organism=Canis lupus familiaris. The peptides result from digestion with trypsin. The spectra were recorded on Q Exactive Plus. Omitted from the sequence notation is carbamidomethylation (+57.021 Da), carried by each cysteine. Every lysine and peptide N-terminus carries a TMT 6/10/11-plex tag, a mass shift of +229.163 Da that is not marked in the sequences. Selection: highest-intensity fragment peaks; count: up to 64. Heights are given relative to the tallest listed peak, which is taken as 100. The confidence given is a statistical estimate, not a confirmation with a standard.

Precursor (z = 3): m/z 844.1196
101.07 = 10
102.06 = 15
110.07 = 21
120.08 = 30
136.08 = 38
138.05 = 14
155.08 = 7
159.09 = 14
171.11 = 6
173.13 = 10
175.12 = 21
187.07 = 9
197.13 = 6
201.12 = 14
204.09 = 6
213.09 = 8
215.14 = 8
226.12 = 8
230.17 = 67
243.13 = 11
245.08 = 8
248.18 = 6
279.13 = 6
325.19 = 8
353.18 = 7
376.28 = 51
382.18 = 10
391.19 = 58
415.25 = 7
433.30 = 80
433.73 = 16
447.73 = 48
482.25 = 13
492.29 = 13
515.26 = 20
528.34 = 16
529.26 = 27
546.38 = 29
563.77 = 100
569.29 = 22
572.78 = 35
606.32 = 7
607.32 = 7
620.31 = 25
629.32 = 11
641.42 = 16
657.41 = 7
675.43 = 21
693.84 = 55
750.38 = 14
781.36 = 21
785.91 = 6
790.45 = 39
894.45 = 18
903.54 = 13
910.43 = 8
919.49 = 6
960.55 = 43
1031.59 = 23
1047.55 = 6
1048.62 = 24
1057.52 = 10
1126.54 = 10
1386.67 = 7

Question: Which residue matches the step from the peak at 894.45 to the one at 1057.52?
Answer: The interval measures 163.07 and matches tyrosine (Y), residue mass 163.06.

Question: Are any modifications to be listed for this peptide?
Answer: The answer is no.

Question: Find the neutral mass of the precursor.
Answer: 2529.337 Da = 3 × (m/z − 1.00728).

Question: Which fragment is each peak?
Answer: imm. E = 102.06; imm. H = 110.07; imm. Y = 136.08; int GL = 171.11; int SL-CO = 173.13; int SL = 201.12; int PD = 213.09; int LE-CO = 215.14; cleaved tag = 230.17; int LE = 243.13; int DE = 245.08; y(1)+ = 376.28; b(5)-H2O++ = 382.18; b(5)++ = 391.19; y(2)+ = 433.30; b(6)++ = 447.73; b(2)+ = 482.25; b(7)++ = 529.26; y(3)+ = 546.38; b(8)-H2O++ = 563.77; b(3)+ = 569.29; b(8)++ = 572.78; b(9)-H2O++ = 620.31; b(9)++ = 629.32; y(4)-H2O+ = 657.41; y(4)+ = 675.43; b(10)++ = 693.84; b(11)++ = 750.38; b(5)+ = 781.36; b(12)++ = 785.91; y(5)+ = 790.45; b(6)+ = 894.45; y(6)+ = 903.54; y(7)+ = 960.55; y(8)+ = 1031.59; b(7)+ = 1057.52; b(8)-H2O+ = 1126.54; b(10)+ = 1386.67

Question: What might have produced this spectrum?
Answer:
1. DHSPDLYSLELAGLDEIGK - 0.99

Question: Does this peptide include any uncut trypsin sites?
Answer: Zero.

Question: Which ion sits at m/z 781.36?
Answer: The signal at m/z 781.36 corresponds to b(5)+, namely the first 5 residues (DHSPD), charge 1+.

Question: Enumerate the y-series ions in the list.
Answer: y1, y2, y3, y4, y5, y6, y7 and y8.